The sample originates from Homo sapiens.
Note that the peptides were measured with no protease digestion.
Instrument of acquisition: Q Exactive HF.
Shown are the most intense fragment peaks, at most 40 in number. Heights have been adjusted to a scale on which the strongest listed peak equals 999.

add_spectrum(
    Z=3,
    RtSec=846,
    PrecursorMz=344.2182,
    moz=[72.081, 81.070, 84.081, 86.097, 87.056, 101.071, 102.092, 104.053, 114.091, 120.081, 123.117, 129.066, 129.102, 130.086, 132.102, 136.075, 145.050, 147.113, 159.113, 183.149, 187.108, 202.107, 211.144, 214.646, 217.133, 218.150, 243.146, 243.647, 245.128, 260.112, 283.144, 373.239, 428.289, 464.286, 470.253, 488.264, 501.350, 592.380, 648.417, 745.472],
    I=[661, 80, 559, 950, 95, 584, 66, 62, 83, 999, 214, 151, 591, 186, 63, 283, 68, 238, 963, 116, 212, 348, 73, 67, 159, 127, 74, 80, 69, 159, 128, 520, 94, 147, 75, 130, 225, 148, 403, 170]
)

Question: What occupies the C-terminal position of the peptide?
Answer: The residue is lysine (K).

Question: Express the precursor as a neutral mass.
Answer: 1029.633 Da, from (m/z − 1.00728) × 3.

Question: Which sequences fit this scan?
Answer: SVVPFVRVK
Assignment confidence: 99%

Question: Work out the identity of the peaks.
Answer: 147.113 -> y1 +K, 501.350 -> y4 +VRV, 648.417 -> y5 +F, 745.472 -> y6 +P, 373.239 -> y6 2+, 187.108 -> b2 +SV, 129.102 -> y1-H2O, 130.086 -> y1-NH3, 159.113 -> a2, 217.133 -> internal-PF-CO, 245.128 -> internal-PF, 72.081 -> immonium V, 84.081 -> immonium K-NH3, 120.081 -> immonium F

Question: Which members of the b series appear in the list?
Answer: b2.